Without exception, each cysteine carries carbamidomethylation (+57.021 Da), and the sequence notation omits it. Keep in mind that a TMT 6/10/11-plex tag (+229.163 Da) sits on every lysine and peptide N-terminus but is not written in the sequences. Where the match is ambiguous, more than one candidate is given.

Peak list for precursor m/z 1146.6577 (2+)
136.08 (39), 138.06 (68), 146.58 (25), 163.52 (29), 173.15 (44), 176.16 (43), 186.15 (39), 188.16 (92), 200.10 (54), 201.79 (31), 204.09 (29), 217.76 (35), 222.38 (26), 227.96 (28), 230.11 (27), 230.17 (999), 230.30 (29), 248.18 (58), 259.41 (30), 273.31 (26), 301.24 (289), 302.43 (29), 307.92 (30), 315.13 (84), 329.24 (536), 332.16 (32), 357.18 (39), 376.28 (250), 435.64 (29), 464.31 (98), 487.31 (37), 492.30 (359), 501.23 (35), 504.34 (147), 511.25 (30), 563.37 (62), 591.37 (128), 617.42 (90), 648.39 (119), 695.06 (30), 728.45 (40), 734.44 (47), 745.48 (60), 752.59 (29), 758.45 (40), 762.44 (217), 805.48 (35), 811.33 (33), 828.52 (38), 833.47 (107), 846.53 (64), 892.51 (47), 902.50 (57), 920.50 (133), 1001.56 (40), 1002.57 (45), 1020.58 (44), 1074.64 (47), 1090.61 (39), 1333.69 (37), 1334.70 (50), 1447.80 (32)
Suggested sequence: VYVGNASVAQDITQLQK
Confidence: very strong, 99%
Modifications: only the fixed ones | Elemental formula: C96[13C]8H172N24[15N]2O31 | Calculated monoisotopic mass: 2291.2891 Da | Error: +5.1 ppm | Matched intensity: 81% | Backbone bonds with an ion: 15 of 16 | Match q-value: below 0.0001 | Protein's organism: Mus musculus | Order not fixed by the main ion series: V8-A9
Fragment assignments: 376.28 y1; 504.34 y2; 617.42 y3; 745.48 y4; 846.53 y5; 1074.64 y7; 329.24 b1; 492.30 b2; 591.37 b3; 648.39 b4; 762.44 b5; 833.47 b6; 920.50 b7; 1090.61 b9; 1333.69 b11; 487.31 y2-NH3; 728.45 y4-NH3; 828.52 y5-H2O; 902.50 b7-H2O; 1001.56 b8-H2O; 301.24 a1; 464.31 a2; 563.37 a3; 734.44 a5; 805.48 a6; 892.51 a7; 200.10 internal-AQ; 230.11 internal-TQ; 315.13 internal-AQD; 357.18 internal-QDI; 136.08 imm(Y); 230.17 cleaved tag; 1002.57 b8-H2O isotope; 1334.70 b11 isotope

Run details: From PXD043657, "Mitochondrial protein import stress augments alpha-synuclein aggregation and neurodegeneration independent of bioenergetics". Taxon: Mus musculus. Proteins were proteolysed with trypsin. Spectra from Orbitrap Fusion Lumos.